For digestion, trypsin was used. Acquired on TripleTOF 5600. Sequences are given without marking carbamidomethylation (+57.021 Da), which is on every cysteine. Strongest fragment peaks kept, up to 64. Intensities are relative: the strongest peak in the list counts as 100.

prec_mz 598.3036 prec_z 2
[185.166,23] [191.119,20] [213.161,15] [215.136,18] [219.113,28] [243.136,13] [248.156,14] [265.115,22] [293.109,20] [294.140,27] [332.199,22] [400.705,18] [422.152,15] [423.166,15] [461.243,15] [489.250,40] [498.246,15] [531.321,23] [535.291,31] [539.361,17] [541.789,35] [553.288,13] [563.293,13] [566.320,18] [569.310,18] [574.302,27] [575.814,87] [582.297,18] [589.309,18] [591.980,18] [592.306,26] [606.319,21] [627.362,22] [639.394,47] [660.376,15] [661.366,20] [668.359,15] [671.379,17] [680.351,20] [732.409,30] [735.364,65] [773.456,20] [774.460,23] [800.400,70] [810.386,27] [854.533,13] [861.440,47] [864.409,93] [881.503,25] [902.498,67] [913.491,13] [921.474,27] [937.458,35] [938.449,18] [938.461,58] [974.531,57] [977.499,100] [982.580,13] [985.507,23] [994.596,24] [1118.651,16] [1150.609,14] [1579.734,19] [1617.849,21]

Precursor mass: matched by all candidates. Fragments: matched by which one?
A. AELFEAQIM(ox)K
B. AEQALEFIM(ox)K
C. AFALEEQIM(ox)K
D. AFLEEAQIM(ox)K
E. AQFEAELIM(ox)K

D, namely AFLEEAQIM(ox)K.

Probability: 99%
Matched peaks: {"a(2)": 191.12, "b(2)": 219.11, "b(3)": 332.20, "b(4)": 461.24, "y(8)++": 489.25, "y(4)": 535.29, "p-H2O++": 589.31, "y(5)": 606.32, "y(6)": 735.36, "y(7)": 864.41, "y(8)": 977.50}